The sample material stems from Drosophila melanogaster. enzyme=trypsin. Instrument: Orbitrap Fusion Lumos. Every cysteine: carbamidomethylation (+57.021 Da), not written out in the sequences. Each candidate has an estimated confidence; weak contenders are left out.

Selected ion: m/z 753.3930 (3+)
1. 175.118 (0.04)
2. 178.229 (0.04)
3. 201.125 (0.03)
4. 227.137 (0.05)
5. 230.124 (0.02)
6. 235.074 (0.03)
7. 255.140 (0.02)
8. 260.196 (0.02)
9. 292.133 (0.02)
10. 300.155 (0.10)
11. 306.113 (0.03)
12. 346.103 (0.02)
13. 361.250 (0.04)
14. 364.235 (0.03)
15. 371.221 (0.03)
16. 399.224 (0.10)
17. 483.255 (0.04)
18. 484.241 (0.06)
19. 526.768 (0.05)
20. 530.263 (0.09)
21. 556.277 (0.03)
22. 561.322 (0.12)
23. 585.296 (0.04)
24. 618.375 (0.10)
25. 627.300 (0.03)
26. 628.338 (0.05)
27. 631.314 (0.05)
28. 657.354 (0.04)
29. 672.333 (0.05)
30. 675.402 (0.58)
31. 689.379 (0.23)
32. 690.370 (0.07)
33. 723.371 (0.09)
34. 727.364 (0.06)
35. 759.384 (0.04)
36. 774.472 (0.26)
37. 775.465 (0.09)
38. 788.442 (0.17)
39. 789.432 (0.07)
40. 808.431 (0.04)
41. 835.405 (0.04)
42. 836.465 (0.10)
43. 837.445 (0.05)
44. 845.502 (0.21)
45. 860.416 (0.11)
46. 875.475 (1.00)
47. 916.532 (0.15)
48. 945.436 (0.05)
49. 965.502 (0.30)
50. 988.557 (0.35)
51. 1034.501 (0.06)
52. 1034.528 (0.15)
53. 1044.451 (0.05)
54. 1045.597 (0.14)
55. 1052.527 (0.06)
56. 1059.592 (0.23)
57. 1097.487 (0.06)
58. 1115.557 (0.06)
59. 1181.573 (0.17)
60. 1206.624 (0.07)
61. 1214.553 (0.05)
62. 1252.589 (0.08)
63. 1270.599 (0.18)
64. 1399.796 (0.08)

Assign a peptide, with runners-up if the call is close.
#1 ILHGSTNLESM(ox)ALSVQCLLR (prob. 99%)

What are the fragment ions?
y1 at 175.12, y4 at 561.32, y5 at 689.38, y6 at 788.44, y7 at 875.48, y8 at 988.56, y9 at 1059.59, y10 at 1206.62, b3 at 364.24, b7 at 723.37, b8 at 836.47, b9 at 965.50, b9++ at 483.26, b10 at 1052.53, b10++ at 526.77, b12 at 1270.60, y13-H2O++ at 759.38, b10-H2O at 1034.53, b11-H2O at 1181.57, b12-H2O at 1252.59, b12-NH3++ at 627.30, b14-NH3++ at 727.36, internal SM(ox) at 235.07, internal SM(ox)A at 306.11

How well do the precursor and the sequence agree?
Calculated m/z 753.3926 implies an error of +0.6 ppm.

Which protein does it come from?
Coatomer subunit epsilon (epsilonCOP, Q9Y0Y5), residues 130 to 149.